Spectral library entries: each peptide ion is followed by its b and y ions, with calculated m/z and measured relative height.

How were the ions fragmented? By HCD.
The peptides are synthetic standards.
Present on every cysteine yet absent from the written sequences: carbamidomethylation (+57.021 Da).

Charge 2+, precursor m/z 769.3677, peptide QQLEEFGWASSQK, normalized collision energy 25
[
- x=147.113 y=10 = y_1
- x=257.124 y=41 = b_2
- x=275.171 y=9 = y_2
- x=362.203 y=24 = y_3
- x=370.208 y=16 = b_3
- x=449.235 y=46 = y_4
- x=499.251 y=5 = b_4
- x=520.273 y=57 = y_5
- x=584.767 y=3 = y_10++
- x=628.294 y=7 = b_5
- x=641.309 y=10 = y_11++
- x=705.338 y=4 = y_12++
- x=706.352 y=22 = y_6
- x=763.373 y=100 = y_7
- x=775.362 y=4 = b_6
- x=832.384 y=2 = b_7
- x=910.442 y=85 = y_8
- x=1018.463 y=2 = b_8
- x=1039.484 y=69 = y_9
- x=1089.500 y=3 = b_9
- x=1168.527 y=62 = y_10
- x=1263.564 y=1 = b_11
- x=1281.611 y=64 = y_11
- x=1409.670 y=2 = y_12
]

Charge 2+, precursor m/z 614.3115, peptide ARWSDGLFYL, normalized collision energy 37
[
- x=132.102 y=18 = y_1
- x=228.146 y=12 = b_2
- x=295.165 y=40 = y_2
- x=414.225 y=2 = b_3
- x=501.257 y=2 = b_4
- x=616.284 y=68 = b_5
- x=673.305 y=45 = b_6
- x=786.389 y=100 = b_7
- x=933.458 y=79 = b_8
- x=1096.521 y=6 = b_9
]

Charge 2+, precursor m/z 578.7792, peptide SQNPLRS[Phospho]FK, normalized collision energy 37
[
- x=147.113 y=32 = y_1
- x=216.098 y=100 = b_2
- x=294.181 y=9 = y_2
- x=330.141 y=12 = b_3
- x=827.418 y=16 = y_6
]

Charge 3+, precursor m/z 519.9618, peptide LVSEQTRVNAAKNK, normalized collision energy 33
[
- x=147.113 y=4 = y_1
- x=213.160 y=15 = b_2
- x=261.156 y=13 = y_2
- x=389.251 y=3 = y_3
- x=460.288 y=1 = y_4
- x=501.296 y=3 = y_9++
- x=565.325 y=6 = y_10++
- x=629.847 y=5 = y_11++
- x=673.363 y=100 = y_12++
- x=722.897 y=17 = y_13++
]

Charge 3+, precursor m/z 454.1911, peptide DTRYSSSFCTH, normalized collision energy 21
[
- x=129.066 y=2 = y_2++
- x=156.077 y=42 = y_1
- x=209.081 y=3 = y_3++
- x=217.082 y=8 = b_2
- x=257.124 y=20 = y_2
- x=268.627 y=5 = b_4++
- x=282.615 y=42 = y_4++
- x=312.143 y=22 = b_5++
- x=326.131 y=37 = y_5++
- x=355.659 y=12 = b_6++
- x=369.647 y=10 = y_6++
- x=373.183 y=8 = b_3
- x=399.175 y=7 = b_7++
- x=417.155 y=100 = y_3
- x=536.246 y=17 = b_4
- x=564.224 y=100 = y_4
- x=572.746 y=25 = y_9++
- x=623.278 y=40 = b_5
- x=651.255 y=72 = y_5
- x=710.310 y=38 = b_6
- x=738.288 y=20 = y_6
- x=797.342 y=35 = b_7
]

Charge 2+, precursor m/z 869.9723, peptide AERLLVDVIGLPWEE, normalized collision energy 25
[
- x=277.103 y=3 = y_2
- x=357.188 y=1 = b_3
- x=463.182 y=4 = y_3
- x=533.816 y=3 = b_10++
- x=560.235 y=100 = y_4
- x=583.356 y=2 = b_5
- x=590.358 y=2 = b_11++
- x=638.885 y=1 = b_12++
- x=673.319 y=3 = y_5
- x=682.425 y=5 = b_6
- x=730.341 y=3 = y_6
- x=796.446 y=2 = b_14++
- x=797.452 y=6 = b_7
- x=843.425 y=2 = y_7
- x=896.520 y=6 = b_8
- x=1009.604 y=14 = b_9
- x=1066.625 y=8 = b_10
- x=1179.710 y=64 = b_11
- x=1462.842 y=3 = b_13
]

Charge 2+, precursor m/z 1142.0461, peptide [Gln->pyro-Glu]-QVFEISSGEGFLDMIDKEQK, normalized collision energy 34
[
- x=147.113 y=21 = y_1
- x=275.171 y=15 = y_2
- x=358.176 y=98 = b_3
- x=487.219 y=100 = b_4
- x=532.309 y=48 = y_4
- x=600.303 y=27 = b_5
- x=647.336 y=46 = y_5
- x=662.334 y=7 = y_11++
- x=687.335 y=20 = b_6
- x=760.420 y=19 = y_6
- x=842.398 y=22 = y_15++
- x=891.460 y=37 = y_7
- x=898.940 y=10 = y_16++
- x=1006.487 y=34 = y_8
- x=1119.571 y=22 = y_9
- x=1266.640 y=13 = y_10
- x=1323.661 y=31 = y_11
- x=1452.704 y=10 = y_12
- x=1509.725 y=18 = y_13
- x=1596.757 y=21 = y_14
- x=1683.789 y=42 = y_15
]

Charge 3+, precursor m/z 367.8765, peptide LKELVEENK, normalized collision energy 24
[
- x=147.113 y=8 = y_1
- x=242.186 y=10 = b_2
- x=242.660 y=1 = b_4++
- x=260.124 y=1 = y_4++
- x=261.156 y=29 = y_2
- x=292.194 y=3 = b_5++
- x=309.658 y=2 = y_5++
- x=371.229 y=14 = b_3
- x=390.198 y=20 = y_3
- x=484.313 y=39 = b_4
- x=494.769 y=29 = y_8++
- x=519.241 y=100 = y_4
- x=583.381 y=7 = b_5
- x=618.309 y=9 = y_5
- x=731.393 y=4 = y_6
- x=860.436 y=4 = y_7
]

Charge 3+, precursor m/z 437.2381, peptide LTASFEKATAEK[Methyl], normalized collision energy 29
[
- x=161.128 y=14 = y_1
- x=215.139 y=17 = b_2
- x=290.171 y=3 = y_2
- x=331.198 y=5 = y_6++
- x=361.208 y=6 = y_3
- x=395.719 y=4 = y_7++
- x=462.256 y=14 = y_4
- x=469.253 y=30 = y_8++
- x=512.769 y=63 = y_9++
- x=533.293 y=36 = y_5
- x=548.288 y=97 = y_10++
- x=598.812 y=100 = y_11++
- x=661.388 y=35 = y_6
- x=790.430 y=25 = y_7
- x=937.499 y=13 = y_8
- x=1024.531 y=17 = y_9
]

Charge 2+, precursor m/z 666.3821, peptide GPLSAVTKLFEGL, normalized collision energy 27
[
- x=132.102 y=24 = y_1
- x=155.081 y=100 = b_2
- x=189.123 y=40 = y_2
- x=268.166 y=57 = b_3
- x=318.166 y=18 = y_3
- x=355.198 y=34 = b_4
- x=377.727 y=1 = b_8++
- x=426.235 y=30 = b_5
- x=434.269 y=2 = b_9++
- x=465.234 y=11 = y_4
- x=507.803 y=3 = b_10++
- x=525.303 y=23 = b_6
- x=572.324 y=11 = b_11++
- x=578.318 y=8 = y_5
- x=600.835 y=13 = b_12++
- x=626.351 y=10 = b_7
- x=637.871 y=9 = y_12++
- x=706.413 y=27 = y_6
- x=754.446 y=7 = b_8
- x=807.461 y=73 = y_7
- x=867.530 y=20 = b_9
- x=906.529 y=72 = y_8
- x=977.567 y=49 = y_9
- x=1014.598 y=26 = b_10
- x=1064.599 y=82 = y_10
- x=1143.641 y=22 = b_11
- x=1177.683 y=19 = y_11
- x=1200.662 y=7 = b_12
]

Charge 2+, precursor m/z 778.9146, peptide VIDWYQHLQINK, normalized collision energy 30
[
- x=147.113 y=38 = y_1
- x=213.160 y=64 = b_2
- x=261.156 y=100 = y_2
- x=328.187 y=95 = b_3
- x=374.240 y=51 = y_3
- x=502.298 y=42 = y_4
- x=514.266 y=18 = b_4
- x=522.285 y=11 = y_8++
- x=615.382 y=13 = y_5
- x=672.838 y=83 = y_10++
- x=729.380 y=44 = y_11++
- x=752.441 y=72 = y_6
- x=880.500 y=41 = y_7
- x=942.447 y=16 = b_7
- x=1043.563 y=67 = y_8
- x=1055.531 y=39 = b_8
- x=1183.589 y=33 = b_9
- x=1229.643 y=32 = y_9
- x=1296.674 y=30 = b_10
- x=1344.670 y=86 = y_10
]